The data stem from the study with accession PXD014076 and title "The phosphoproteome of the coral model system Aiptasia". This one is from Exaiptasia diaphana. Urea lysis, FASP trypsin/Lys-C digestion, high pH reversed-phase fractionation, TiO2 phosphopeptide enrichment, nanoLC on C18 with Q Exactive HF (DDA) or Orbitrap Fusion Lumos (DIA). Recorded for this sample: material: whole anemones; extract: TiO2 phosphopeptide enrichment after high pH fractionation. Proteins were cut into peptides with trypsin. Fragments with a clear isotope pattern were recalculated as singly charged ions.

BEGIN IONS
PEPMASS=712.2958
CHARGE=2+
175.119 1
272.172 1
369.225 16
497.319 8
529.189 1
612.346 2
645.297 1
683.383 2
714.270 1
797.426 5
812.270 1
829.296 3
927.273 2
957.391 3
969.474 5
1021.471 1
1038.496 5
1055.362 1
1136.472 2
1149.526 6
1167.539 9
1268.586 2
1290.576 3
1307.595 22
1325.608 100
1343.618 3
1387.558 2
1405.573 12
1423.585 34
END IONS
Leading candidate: GTES[+79.9663]GDNADKPPR - 0.99
PTMs: phosphorylation on S4; Theoretical neutral mass: 1422.5777 Da; Precursor mass error: -0.4 ppm; Share of listed intensity explained: 41%; Bond coverage: 9 of 12; Organism: Exaiptasia diaphana; Measured neutral mass: 1422.577 Da
Annotation:
175.119,y1
272.172,y2
369.225,y3
497.319,y4
612.346,y5
683.383,y6
797.426,y7
969.474,y9
1136.472,y10
927.273,b9
1055.362,b10
1038.496,y10-H3PO4
1167.539,y11-H3PO4
1268.586,y12-H3PO4
529.189,b6-H3PO4
714.270,b8-H3PO4
829.296,b9-H3PO4
957.391,b10-H3PO4
1423.585,precursor